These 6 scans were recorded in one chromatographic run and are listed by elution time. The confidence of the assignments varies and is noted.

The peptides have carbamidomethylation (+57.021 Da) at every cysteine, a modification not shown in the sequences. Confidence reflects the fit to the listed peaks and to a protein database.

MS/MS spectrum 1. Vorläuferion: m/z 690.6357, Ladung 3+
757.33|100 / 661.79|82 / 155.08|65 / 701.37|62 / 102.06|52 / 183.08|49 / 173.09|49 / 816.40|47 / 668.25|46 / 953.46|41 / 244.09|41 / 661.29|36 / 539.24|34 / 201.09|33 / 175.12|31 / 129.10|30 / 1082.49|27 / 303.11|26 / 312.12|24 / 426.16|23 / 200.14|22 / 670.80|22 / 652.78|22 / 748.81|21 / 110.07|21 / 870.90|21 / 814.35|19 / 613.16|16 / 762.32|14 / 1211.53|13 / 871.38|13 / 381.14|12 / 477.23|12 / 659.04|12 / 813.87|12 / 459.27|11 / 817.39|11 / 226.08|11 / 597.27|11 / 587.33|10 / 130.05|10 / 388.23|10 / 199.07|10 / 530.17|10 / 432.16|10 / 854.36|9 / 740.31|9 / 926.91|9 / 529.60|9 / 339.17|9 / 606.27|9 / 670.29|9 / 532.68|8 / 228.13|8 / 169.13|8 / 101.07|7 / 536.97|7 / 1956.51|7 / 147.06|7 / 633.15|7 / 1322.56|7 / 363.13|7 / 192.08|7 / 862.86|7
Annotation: y1 +R (175.12), y3 +NV (388.23), y4 +A (459.27), y5 +Q (587.33), y6 +N (701.37), y7 +D (816.40), y8 +H (953.46), y8++ (477.23), y9 +E (1082.49), y10 +E (1211.53), y10++ (606.27), y11++ +Q (670.29), b2 +(+43.01)-EA (244.09), y10-H2O++ (597.27), y11-NH3 (1322.56), y11-H2O++ (661.29), y11-NH3++ (661.79), b2-H2O (226.08), immonium Q (101.07), immonium E (102.06), immonium H (110.07)
Top candidate: (+43.01)-EAENLMQEEHDNQANVR 99%
Elemental formula: C81H128N28O34S
Calculated monoisotopic mass: 2068.8868 Da
Protein: Antiviral innate immune response effector IFIT1 (IFIT1, P09914)
Organism: Homo sapiens

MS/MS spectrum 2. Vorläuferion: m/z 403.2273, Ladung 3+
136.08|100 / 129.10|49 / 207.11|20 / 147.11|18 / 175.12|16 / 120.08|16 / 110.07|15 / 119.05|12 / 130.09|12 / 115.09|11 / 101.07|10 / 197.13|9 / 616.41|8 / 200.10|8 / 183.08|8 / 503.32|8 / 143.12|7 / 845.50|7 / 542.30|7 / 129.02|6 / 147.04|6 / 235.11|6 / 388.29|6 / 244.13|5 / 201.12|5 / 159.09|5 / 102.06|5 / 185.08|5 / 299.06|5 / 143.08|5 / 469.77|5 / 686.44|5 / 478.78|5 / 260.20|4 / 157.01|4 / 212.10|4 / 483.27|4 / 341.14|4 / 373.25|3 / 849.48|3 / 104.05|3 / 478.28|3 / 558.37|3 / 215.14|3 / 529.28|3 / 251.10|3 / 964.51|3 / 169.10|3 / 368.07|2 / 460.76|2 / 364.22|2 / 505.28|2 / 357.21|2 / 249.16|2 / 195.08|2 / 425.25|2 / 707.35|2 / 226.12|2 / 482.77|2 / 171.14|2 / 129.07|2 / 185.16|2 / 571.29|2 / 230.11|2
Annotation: y1 +K (147.11), y2 +L (260.20), y3 +K (388.29), y4 +D (503.32), y5 +L (616.41), y7 +TQ (845.50), b2 +YA (235.11), y1-H2O (129.10), y1-NH3 (130.09), y6-NH3++ (364.22), y8-H2O++ (478.28), y8-NH3++ (478.78), a2 (207.11), internal LDK (357.21), immonium Q (101.07), immonium Y (136.08)
Top candidate: YAQTQLDKLK 99%
Elemental formula: C54H90N14O17
Calculated monoisotopic mass: 1206.6608 Da
Protein: Beclin-1 (BECN1, Q14457)
Organism: Homo sapiens

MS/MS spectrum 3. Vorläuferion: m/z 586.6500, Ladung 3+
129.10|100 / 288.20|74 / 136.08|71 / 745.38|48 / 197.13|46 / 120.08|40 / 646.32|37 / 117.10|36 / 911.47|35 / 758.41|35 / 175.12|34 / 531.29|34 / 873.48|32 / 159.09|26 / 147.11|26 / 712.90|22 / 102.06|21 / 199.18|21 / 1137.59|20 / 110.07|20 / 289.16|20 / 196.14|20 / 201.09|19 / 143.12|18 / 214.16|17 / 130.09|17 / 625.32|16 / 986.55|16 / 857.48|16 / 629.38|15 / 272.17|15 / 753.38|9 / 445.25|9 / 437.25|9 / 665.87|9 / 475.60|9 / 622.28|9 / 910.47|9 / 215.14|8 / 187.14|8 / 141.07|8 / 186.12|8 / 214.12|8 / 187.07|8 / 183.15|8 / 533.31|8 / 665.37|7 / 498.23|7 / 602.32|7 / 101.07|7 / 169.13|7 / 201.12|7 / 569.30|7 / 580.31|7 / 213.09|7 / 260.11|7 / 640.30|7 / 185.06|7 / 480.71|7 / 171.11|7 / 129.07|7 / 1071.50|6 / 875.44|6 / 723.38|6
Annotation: y1 +R (175.12), y2 +N (289.16), y4 +LE (531.29), y5 +D (646.32), y6 +V (745.38), y7 +K (873.48), y7++ (437.25), y8 +L (986.55), y11++ +ETL (665.37), y13++ +AD (758.41), b6-H2O (640.30), b7-H2O (753.38), a1 (101.07), a2 (214.16), p-H2O+++ (580.31), immonium E (102.06), y11++ 13C (665.87)
Top candidate: QLADETLLKVDLENR via the M+1 peak 90%
Elemental formula: C75H129N21O27
Calculated monoisotopic mass: 1755.9367 Da
Protein: Lamin-B1 (LMNB1, P20700)
Organism: Homo sapiens

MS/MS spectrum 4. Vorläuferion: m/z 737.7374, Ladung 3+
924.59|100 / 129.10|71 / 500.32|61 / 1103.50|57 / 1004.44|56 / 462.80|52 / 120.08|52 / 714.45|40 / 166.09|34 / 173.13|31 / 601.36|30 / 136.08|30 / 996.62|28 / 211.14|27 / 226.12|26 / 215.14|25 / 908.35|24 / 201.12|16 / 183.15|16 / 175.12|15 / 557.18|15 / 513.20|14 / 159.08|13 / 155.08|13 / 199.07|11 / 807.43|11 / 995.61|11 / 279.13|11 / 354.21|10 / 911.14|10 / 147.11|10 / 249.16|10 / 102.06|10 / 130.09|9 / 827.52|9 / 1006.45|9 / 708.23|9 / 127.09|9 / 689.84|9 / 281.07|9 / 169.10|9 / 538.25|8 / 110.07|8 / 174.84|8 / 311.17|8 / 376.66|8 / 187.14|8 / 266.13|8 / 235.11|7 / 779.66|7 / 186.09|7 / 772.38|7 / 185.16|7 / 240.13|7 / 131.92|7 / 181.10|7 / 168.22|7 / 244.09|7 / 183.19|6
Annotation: y1 +K (147.11), y4 +PQK (500.32), y5 +T (601.36), y6 +I (714.45), y8 +PL (924.59), y8++ (462.80), y9 +A (995.61), b9 (1004.44), b10 +V (1103.50), y1-H2O (129.10), y1-NH3 (130.09), a2 (235.11), internal AP (169.10), internal PL-CO (183.15), internal IT-CO (187.14), internal PL (211.14), internal IT (215.14), internal PQ (226.12), internal QD (244.09), internal KPQ (354.21), internal PQDGD (513.20), immonium F (120.08)
Top candidate: N(+0.98)FTKPQDGDVIAPLITPQKK 80%; or NFTKPQ(+0.98)DGDVIAPLITPQKK 10%
Protein: Deoxynucleoside triphosphate triphosphohydrolase SAMHD1 (SAMHD1, Q9Y3Z3)
Organism: Homo sapiens

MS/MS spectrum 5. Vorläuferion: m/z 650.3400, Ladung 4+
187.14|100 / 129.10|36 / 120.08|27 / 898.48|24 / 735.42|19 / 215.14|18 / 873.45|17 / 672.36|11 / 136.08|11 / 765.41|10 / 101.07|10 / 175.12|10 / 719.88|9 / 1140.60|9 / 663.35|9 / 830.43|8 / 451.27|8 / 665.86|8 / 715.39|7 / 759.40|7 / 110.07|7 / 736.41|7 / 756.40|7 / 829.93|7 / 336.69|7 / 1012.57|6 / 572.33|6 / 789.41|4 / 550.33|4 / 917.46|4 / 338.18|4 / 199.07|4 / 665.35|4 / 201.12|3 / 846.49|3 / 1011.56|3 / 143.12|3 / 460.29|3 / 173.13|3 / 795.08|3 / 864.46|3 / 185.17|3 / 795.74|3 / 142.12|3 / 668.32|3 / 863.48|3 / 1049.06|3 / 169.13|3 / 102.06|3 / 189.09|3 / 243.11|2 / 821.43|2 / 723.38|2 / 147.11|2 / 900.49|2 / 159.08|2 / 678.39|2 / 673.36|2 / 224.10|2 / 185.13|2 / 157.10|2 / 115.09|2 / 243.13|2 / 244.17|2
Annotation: y1 +R (175.12), y2 +Y (338.18), y3 +L (451.27), y4 +V (550.33), y5 +Q (678.39), y6 +G (735.42), y7 +Y (898.48), y8 +L (1011.56), y9 +E (1140.60), y14++ (863.48), y17++ +N(+0.98)QQ (1049.06), y18+++ +A (723.38), b2 +TI (215.14), a2 (187.14), internal SA (159.08), internal IE (243.13), immonium Q (101.07), immonium E (102.06), immonium Y (136.08)
Top candidate: TIESAN(+0.98)QQTDKLKELYGQVLYR 45%; or TIESANQ(+0.98)QTDKLKELYGQVLYR 25%; or TIESANQQ(+0.98)TDKLKELYGQVLYR 25%
Protein: Signal recognition particle subunit SRP72 (SRP72, O76094)
Organism: Homo sapiens

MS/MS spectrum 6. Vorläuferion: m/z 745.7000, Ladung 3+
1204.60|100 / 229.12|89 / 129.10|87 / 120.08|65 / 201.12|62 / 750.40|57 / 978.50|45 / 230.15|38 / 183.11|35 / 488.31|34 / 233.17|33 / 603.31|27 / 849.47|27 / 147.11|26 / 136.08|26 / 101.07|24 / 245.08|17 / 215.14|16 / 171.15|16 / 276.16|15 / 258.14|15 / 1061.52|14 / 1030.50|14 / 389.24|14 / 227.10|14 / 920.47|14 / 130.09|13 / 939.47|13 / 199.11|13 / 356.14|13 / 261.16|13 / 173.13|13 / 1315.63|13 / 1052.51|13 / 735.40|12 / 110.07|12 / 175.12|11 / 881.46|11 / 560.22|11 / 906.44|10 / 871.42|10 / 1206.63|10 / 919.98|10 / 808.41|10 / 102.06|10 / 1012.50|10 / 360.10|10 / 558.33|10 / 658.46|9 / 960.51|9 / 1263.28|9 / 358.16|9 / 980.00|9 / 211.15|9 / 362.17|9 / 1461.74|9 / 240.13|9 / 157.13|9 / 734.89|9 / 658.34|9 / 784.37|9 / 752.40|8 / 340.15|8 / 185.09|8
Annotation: y1 +K (147.11), y2 +E (276.16), y3 +L (389.24), y4 +V (488.31), y6 +FD (750.40), y7 +V (849.47), y8 +E (978.50), y10 +PE (1204.60), y15++ (881.46), b2 +LD (229.12), b3 +E (358.16), b5 +DS (560.22), b9 (1030.50), b17++ (980.00), y1-H2O (129.10), y1-NH3 (130.09), y2-H2O (258.14), y8-H2O (960.51), y11-NH3 (1315.63), y18-NH3++ (1052.51), b3-H2O (340.15), b9-H2O (1012.50), a2 (201.12), internal PE-CO (199.11), internal LT (215.14), internal PE (227.10), internal TK (230.15), internal DE (245.08), internal PEE (356.14), internal DED (360.10), internal VFD (362.17), immonium Q (101.07), immonium E (102.06), immonium F (120.08)
Top candidate: LDEDSLTKQPEEVFDVLEK via the M+1 peak 45%; or LDEDSLTKQ(+0.98)PEEVFDVLEK 40%
Protein: Serine/threonine-protein kinase 4 (STK4, Q13043)
Organism: Homo sapiens

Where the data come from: The sample was prepared from Homo sapiens. The sample: material: peripheral blood mononuclear cells; treatment: inflammatory stimulation plus dexamethasone; extract: cytoplasmic proteins. enzyme=trypsin. Fragmented by HCD.